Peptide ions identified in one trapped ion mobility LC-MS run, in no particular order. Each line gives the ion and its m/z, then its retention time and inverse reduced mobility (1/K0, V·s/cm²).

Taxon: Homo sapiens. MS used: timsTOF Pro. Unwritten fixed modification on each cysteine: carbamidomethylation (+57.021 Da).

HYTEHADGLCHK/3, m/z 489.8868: 7.5 min, 1/K0 0.804
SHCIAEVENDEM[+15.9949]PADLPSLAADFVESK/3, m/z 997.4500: 82.1 min, 1/K0 1.045
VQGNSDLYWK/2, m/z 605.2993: 39.6 min, 1/K0 0.916
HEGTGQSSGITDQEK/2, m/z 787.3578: 14.2 min, 1/K0 1.023
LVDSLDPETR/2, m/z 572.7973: 40.8 min, 1/K0 0.885
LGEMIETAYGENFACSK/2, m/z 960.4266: 63.2 min, 1/K0 1.139
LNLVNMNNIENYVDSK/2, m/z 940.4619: 77.4 min, 1/K0 1.147
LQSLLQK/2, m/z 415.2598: 33.1 min, 1/K0 0.782
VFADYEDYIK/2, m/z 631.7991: 61.0 min, 1/K0 0.951
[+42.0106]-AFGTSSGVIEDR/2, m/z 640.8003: 39.5 min, 1/K0 0.948
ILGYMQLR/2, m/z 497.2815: 54.3 min, 1/K0 0.868
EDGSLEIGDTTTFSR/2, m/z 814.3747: 54.4 min, 1/K0 1.053
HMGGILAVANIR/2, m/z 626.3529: 54.0 min, 1/K0 0.973
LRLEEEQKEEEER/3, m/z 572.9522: 23.0 min, 1/K0 0.869
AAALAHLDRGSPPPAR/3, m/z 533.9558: 51.6 min, 1/K0 0.781
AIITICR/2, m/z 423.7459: 40.1 min, 1/K0 0.784
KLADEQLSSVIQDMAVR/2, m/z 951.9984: 71.8 min, 1/K0 1.141
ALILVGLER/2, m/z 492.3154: 65.0 min, 1/K0 0.871
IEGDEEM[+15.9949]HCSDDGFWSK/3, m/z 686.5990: 40.3 min, 1/K0 0.862
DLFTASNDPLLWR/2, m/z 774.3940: 89.3 min, 1/K0 1.036
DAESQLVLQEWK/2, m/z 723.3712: 65.2 min, 1/K0 0.991
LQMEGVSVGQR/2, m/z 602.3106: 41.9 min, 1/K0 0.928
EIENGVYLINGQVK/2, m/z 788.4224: 66.0 min, 1/K0 1.058
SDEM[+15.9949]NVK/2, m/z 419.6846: 10.2 min, 1/K0 0.773
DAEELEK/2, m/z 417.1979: 16.2 min, 1/K0 0.769
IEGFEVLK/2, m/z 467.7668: 54.3 min, 1/K0 0.849
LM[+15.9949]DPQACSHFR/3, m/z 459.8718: 27.1 min, 1/K0 0.791
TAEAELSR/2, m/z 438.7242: 17.6 min, 1/K0 0.825
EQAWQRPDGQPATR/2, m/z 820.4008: 26.4 min, 1/K0 1.040
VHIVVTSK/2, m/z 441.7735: 20.0 min, 1/K0 0.805
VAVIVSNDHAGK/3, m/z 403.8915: 23.3 min, 1/K0 0.757
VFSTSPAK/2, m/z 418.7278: 20.2 min, 1/K0 0.789
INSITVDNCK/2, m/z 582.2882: 28.8 min, 1/K0 0.901
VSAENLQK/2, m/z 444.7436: 18.3 min, 1/K0 0.803
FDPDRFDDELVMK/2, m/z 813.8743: 62.8 min, 1/K0 1.058
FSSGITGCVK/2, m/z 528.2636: 33.6 min, 1/K0 0.863
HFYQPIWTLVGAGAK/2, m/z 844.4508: 73.6 min, 1/K0 1.096
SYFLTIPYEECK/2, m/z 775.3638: 71.6 min, 1/K0 1.035
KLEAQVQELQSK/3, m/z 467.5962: 30.8 min, 1/K0 0.784
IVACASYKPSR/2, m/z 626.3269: 23.3 min, 1/K0 0.973
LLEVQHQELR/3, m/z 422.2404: 33.9 min, 1/K0 0.779
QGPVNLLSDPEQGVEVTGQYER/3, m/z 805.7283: 69.8 min, 1/K0 1.043
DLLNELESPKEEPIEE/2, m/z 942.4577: 75.8 min, 1/K0 1.125
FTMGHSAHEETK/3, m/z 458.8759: 13.8 min, 1/K0 0.803
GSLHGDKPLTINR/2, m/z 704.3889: 23.7 min, 1/K0 1.003
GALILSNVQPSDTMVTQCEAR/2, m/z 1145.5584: 66.1 min, 1/K0 1.242
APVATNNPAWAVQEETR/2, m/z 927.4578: 49.6 min, 1/K0 1.125
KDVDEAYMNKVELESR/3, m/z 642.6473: 40.2 min, 1/K0 0.908
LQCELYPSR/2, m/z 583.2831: 36.5 min, 1/K0 0.904